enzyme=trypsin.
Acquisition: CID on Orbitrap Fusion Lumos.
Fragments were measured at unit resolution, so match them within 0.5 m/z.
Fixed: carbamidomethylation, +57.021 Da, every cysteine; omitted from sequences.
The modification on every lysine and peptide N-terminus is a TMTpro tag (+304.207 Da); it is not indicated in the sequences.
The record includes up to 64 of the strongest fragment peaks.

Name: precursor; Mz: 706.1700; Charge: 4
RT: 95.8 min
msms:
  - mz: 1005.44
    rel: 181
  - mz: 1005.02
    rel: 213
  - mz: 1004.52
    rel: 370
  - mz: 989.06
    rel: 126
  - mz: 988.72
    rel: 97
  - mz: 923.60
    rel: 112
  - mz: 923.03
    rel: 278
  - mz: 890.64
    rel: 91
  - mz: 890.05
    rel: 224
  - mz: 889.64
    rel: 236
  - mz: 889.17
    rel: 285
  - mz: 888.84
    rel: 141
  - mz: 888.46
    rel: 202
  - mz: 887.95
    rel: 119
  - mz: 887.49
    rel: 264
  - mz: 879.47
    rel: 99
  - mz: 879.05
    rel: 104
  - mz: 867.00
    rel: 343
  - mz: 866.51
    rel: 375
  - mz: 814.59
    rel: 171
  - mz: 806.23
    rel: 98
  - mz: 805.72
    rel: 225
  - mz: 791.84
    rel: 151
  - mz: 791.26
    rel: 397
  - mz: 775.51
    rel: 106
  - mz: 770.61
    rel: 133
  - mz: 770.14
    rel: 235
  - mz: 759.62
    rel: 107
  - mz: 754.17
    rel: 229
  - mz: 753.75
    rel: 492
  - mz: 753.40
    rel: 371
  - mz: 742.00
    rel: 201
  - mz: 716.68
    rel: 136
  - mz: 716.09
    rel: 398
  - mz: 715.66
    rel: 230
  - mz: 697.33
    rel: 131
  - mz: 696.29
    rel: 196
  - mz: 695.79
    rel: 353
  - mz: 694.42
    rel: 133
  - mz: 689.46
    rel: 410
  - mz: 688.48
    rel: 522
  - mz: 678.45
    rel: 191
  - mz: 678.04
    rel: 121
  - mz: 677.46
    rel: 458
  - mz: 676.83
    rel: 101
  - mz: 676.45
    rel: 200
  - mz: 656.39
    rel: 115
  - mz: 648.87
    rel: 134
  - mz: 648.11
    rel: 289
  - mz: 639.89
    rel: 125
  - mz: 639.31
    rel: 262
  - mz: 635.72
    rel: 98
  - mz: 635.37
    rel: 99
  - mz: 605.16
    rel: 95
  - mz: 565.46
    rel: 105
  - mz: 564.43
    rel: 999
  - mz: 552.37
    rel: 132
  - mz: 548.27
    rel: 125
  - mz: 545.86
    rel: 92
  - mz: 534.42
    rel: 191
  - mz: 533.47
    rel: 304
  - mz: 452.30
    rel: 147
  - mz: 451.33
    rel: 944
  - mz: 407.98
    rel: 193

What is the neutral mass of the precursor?
M = (m/z − 1.00728) × 4 = 2820.651 Da.

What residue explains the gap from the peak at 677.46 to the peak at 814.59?
Peak-to-peak difference 137.13; matches histidine (H), residue mass 137.06.

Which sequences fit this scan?
SKGLAPDLPEDLYHLIK 99%

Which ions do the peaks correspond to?
y1 at 451.33 | y1 13C at 452.30 | b5++ at 533.47 | y2 at 564.43 | y2 13C at 565.46 | y3 at 677.46 | b8++ at 695.79 | b14+++ or y9++ at 716.09 | b15+++ at 753.75 | b16+++ at 791.26 | y4 at 814.59 | b11++ at 866.51 | y12++ at 879.05 | b12++ at 923.03 | b13++ at 1004.52